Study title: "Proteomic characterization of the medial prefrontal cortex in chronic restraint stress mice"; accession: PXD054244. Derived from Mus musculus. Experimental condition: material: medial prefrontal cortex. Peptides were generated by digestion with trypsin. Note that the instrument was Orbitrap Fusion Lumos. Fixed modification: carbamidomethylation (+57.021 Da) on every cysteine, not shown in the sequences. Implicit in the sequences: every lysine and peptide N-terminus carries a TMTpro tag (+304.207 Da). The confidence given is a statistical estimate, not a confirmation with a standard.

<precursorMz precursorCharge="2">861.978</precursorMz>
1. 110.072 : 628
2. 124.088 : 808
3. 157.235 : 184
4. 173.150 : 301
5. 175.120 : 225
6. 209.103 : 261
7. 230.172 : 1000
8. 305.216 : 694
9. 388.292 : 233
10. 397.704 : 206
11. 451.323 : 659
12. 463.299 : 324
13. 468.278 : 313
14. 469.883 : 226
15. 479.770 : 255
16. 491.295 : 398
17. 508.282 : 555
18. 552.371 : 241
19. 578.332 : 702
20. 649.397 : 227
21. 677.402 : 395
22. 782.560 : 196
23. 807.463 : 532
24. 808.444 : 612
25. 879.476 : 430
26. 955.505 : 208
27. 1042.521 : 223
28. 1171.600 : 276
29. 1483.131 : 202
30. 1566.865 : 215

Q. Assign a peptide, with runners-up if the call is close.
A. WSVMAYETK [0.99]

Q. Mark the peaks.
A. 578.332 b2, 305.216 tag ion, 451.323 y1, 808.444 b4, 879.476 b5, 491.295 b1, 677.402 b3, 463.299 a1, 1171.600 b7, 552.371 y2, 649.397 a3, 1042.521 b6